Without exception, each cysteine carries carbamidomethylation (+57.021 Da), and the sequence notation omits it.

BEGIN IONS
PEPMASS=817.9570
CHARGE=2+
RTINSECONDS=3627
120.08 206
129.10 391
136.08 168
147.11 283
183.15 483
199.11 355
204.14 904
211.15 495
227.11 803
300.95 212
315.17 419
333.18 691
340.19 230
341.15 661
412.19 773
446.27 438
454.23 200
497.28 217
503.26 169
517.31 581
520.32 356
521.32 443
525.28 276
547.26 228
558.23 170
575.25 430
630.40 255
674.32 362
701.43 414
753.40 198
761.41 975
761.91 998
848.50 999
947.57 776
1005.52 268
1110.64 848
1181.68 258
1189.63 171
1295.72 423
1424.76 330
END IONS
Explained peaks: [(147.11, "y1 +K"), (204.14, "y2 +G"), (333.18, "y3 +E"), (446.27, "y4 +I"), (517.31, "y5 +A"), (630.40, "y6 +L"), (701.43, "y7 +A"), (848.50, "y8 +F"), (947.57, "y9 +V"), (1110.64, "y10 +Y"), (1181.68, "y11 +A"), (1295.72, "y12 +N"), (1424.76, "y13 +E"), (761.41, "y14 2+ +P"), (211.15, "b2 +IP"), (340.19, "b3 +E"), (454.23, "b4 +N"), (525.28, "b5 +A"), (1005.52, "b9"), (129.10, "y1-H2O"), (315.17, "y3-H2O"), (183.15, "a2"), (497.28, "a5"), (199.11, "int. PE-CO"), (227.11, "int. PE"), (341.15, "int. PEN"), (412.19, "int. PENA"), (575.25, "int. PENAY"), (674.32, "int. PENAYV"), (120.08, "immonium F"), (136.08, "immonium Y"), (761.91, "y14 2+ isotope")]
Proposed peptide: IPENAYVFALAIEGK
Reliability: secure
Other candidates: nothing close
Mods: none; Error: +17.0 ppm; Matched intensity: 89%

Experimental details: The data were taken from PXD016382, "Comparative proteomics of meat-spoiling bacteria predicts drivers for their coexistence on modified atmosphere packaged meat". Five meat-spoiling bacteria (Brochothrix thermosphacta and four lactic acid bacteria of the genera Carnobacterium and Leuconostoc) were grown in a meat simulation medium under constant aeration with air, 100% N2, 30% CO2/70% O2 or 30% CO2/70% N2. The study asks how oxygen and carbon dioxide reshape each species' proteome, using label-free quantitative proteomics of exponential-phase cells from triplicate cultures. The proteins were cleaved with trypsin. Acquisition: HCD on Q Exactive HF-X.